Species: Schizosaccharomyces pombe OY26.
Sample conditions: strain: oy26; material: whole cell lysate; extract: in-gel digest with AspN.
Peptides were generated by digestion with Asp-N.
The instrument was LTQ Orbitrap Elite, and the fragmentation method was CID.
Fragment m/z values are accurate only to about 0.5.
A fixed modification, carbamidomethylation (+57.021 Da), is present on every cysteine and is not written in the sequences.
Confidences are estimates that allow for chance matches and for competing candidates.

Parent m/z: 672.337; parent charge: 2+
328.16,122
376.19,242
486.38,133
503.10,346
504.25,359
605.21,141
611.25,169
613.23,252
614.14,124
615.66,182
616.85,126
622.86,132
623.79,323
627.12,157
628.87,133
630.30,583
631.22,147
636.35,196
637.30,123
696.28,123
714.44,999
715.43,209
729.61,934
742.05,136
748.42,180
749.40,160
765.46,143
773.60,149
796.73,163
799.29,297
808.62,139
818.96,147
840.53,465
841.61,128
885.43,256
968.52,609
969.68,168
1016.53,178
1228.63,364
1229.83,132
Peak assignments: [(714.44, "y_6"), (968.52, "b_9"), (630.30, "b_6"), (840.53, "b_8"), (1228.63, "y_11"), (504.25, "y_4"), (885.43, "y_8"), (613.23, "b_6-NH3"), (376.19, "y_3"), (715.43, "y_6 13C"), (1016.53, "y_9"), (969.68, "b_9 13C"), (631.22, "b_6 13C"), (1229.83, "y_11 13C"), (841.61, "b_8 13C"), (614.14, "b_6-NH3 13C"), (328.16, "b_3")]
Best hit: DVIMGNPIQPYP [98%]
Modified residues: none
Molecular formula: C61H94N14O18S
Intensity explained: 53%
Cleavages seen: 6 of 11
Protein: Multifunctional protein ura1 (ura1, Q09794)
Taxon: Schizosaccharomyces pombe
Precursor neutral mass: 1342.659 Da
Order not fixed by the main ion series: V2-I3, G5-N6, P7-I8, P10-P12